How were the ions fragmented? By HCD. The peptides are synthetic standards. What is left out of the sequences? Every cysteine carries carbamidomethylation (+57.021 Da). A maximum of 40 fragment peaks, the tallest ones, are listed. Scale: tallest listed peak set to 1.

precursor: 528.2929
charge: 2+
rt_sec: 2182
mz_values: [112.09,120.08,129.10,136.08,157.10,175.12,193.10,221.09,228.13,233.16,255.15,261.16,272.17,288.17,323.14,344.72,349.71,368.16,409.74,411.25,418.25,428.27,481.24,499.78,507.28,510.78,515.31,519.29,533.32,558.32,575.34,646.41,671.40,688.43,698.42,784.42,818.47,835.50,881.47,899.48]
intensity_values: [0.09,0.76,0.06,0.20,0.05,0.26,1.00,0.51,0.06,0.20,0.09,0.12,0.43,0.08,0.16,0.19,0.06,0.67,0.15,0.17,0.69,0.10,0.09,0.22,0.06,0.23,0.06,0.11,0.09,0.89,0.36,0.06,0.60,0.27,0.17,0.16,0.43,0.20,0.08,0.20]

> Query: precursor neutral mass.
The calculation (m/z − 1.00728) × 2 returns 1054.571 Da.

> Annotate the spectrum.
175.12 → y1 +R
272.17 → y2 +P
428.27 → y3 +R
575.34 → y4 +F
288.17 → y4²⁺
688.43 → y5 +L
344.72 → y5²⁺
835.50 → y6 +F
418.25 → y6²⁺
499.78 → y7²⁺ +Y
221.09 → b2 +GY
368.16 → b3 +F
481.24 → b4 +L
784.42 → b6 +FR
881.47 → b7 +P
255.15 → y2-NH3
411.25 → y3-NH3
558.32 → y4-NH3
671.40 → y5-NH3
818.47 → y6-NH3
409.74 → y6-NH3²⁺
193.10 → a2
519.29 → precursor-H2O²⁺
233.16 → int FL-CO
261.16 → int FL
112.09 → imm R-NH3
120.08 → imm F
136.08 → imm Y

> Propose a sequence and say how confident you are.
1. GYFLFRPR - 0.99

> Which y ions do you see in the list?
y1, y2, y3, y4, y5, y6 and y7.

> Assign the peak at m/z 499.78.
m/z 499.78, ion y7²⁺, the last 7 residues (YFLFRPR), charge 2+.

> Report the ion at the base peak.
Peak m/z 193.10 -> a2: the first 2 residues (GY), charge 1+, minus CO.